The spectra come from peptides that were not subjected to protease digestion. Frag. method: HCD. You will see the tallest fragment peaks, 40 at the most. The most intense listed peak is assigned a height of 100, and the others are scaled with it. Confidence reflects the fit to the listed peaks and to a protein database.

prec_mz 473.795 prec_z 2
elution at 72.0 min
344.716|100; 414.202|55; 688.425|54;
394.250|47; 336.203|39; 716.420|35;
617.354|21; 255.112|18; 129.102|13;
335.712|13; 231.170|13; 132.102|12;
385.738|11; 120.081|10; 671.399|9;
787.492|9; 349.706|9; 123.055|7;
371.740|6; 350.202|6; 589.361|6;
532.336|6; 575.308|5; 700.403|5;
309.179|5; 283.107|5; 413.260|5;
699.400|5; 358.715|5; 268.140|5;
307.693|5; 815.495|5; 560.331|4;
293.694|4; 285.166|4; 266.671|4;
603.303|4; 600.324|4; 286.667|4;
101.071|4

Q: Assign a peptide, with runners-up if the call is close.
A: QRKFGVVL - 0.99

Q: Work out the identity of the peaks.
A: y1 = 132.10 | y2 = 231.17 | b2 = 285.17 | b3 = 413.26 | b4 = 560.33 | b5 = 617.35 | b5 2+ = 309.18 | b6 = 716.42 | b6 2+ = 358.72 | b7 = 815.50 | b2-NH3 = 268.14 | b5-NH3 = 600.32 | b6-NH3 = 699.40 | b6-H2O 2+ = 349.71 | b6-NH3 2+ = 350.20 | a1 = 101.07 | a4 = 532.34 | a5 = 589.36 | a6 = 688.43 | a7 = 787.49 | imm F = 120.08

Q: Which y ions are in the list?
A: y1 and y2.